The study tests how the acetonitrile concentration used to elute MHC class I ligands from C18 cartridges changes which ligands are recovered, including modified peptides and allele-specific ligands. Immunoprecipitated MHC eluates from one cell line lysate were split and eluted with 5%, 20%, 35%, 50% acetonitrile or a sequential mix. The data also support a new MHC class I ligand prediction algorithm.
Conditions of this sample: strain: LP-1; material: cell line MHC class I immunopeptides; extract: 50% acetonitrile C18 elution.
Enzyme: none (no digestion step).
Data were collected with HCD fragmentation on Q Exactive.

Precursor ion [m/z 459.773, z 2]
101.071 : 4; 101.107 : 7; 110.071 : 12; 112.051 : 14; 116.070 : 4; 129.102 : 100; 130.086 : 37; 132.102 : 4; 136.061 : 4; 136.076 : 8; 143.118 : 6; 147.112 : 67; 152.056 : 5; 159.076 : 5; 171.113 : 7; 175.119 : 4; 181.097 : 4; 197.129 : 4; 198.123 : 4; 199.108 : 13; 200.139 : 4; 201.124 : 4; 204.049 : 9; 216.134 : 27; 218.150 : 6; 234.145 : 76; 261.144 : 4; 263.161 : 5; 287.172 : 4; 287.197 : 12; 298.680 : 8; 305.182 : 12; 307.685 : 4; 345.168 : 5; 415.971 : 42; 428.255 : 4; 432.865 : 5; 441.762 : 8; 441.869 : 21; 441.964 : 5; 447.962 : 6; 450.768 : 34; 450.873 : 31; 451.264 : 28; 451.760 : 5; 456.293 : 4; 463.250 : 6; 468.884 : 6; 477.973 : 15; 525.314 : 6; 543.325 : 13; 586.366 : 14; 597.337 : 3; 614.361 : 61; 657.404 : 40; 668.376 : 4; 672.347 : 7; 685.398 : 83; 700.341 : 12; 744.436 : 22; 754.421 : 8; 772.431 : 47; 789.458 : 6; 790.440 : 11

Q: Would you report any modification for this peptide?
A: Negative.

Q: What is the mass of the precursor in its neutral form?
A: By the relation M = (m/z − 1.00728) × 2, M is 917.531 Da.

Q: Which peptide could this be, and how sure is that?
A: RISVSAASK
Reliability: 99%
Other contenders: none

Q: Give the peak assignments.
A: 147.11 y1; 234.15 y2; 305.18 y3; 463.25 y5; 456.29 b4; 543.33 b5; 614.36 b6; 307.69 b6^2; 685.40 b7; 772.43 b8; 129.10 y1-H2O; 130.09 y1-NH3; 216.13 y2-H2O; 287.17 y3-H2O; 525.31 b5-H2O; 263.16 b5-H2O^2; 597.34 b6-NH3; 298.68 b6-H2O^2; 668.38 b7-NH3; 754.42 b8-H2O; 586.37 a6; 657.40 a7; 744.44 a8; 450.77 precursor-H2O^2; 159.08 internal-SA; 201.12 internal-IS; 101.11 K immonium

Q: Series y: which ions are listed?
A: y1, y2, y3 and y5.

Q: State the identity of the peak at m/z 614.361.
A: The peak at m/z 614.361 is b6: the first 6 residues (RISVSA), charge 1+.

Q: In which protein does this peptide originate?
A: Proteasome subunit beta type-8 (PSMB8, P28062), residues 145 to 153.